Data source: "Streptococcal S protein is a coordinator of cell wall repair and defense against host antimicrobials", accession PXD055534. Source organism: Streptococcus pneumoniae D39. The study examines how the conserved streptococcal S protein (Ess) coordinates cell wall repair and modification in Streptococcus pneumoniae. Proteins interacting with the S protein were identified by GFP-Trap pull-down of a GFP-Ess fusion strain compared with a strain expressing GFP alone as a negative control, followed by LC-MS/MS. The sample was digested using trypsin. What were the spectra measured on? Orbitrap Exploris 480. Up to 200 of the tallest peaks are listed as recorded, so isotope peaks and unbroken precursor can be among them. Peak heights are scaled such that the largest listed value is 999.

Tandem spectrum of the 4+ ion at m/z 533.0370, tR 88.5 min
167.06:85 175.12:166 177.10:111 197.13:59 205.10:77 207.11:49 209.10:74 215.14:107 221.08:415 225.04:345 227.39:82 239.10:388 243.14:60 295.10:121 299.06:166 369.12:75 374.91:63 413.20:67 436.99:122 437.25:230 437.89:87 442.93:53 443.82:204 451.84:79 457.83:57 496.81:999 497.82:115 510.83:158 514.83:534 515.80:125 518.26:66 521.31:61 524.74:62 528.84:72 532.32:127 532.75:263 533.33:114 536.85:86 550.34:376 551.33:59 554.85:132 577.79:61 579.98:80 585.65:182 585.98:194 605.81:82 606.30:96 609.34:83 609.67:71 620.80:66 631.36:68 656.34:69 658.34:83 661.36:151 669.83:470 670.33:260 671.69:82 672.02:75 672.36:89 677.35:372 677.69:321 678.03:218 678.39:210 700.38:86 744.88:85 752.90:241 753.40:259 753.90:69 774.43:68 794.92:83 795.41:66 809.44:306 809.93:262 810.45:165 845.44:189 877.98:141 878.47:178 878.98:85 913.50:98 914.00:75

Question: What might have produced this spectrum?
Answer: VGFAHLQDREGQIQIYVR
How sure: near certain, 99%

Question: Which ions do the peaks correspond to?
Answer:
175.12: y1
437.25: y3
550.34: y4
551.33: y4 13C
585.65: y14^3
585.98: y14^3 13C
605.81: b11^2
609.34: y15^3
609.67: y15^3 13C
631.36: y10^2
658.34: y16^3
661.36: y5-NH3
669.83: b12^2
670.33: b12^2 13C
677.35: y17^3
677.69: y17^3 13C
678.03: y17^3 13C2
678.39: y5
752.90: y12^2
753.40: b7
809.44: y13^2
877.98: y14^2
878.47: y14^2 13C
878.98: y14^2 13C2
913.50: y15^2
914.00: y15^2 13C

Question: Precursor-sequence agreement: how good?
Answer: Against the calculated m/z of 533.0367, the error is +0.5 ppm.

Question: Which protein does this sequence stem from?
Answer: Lysine--tRNA ligase (lysS, Q04LI2), residues 78 to 95.